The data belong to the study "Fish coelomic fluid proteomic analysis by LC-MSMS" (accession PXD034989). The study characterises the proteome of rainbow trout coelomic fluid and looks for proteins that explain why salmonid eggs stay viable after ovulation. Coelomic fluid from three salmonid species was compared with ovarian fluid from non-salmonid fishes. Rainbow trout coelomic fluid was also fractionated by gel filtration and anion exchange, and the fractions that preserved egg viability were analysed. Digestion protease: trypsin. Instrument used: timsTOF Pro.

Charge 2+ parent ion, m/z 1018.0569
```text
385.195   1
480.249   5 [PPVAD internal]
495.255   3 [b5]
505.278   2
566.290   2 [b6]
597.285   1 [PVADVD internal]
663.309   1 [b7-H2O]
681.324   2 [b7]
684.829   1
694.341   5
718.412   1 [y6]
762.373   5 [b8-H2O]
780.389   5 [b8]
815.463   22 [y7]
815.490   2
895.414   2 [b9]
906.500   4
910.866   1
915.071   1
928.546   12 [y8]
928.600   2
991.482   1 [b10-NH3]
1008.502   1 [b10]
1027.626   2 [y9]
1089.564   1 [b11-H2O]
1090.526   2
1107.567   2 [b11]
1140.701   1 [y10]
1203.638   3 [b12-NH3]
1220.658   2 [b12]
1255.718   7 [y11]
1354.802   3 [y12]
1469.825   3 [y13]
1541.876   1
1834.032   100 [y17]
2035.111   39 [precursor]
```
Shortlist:
1. SNPPVADVDLVLPTLEISR	0.99
Formula: C90H151N23O30; Intensity explained: 91%; Bonds covered: 10 of 18; From protein: protein-glutamine gamma-glutamyltransferase (f13a1b, A0A8D0D3Z2); Position in protein: 526-544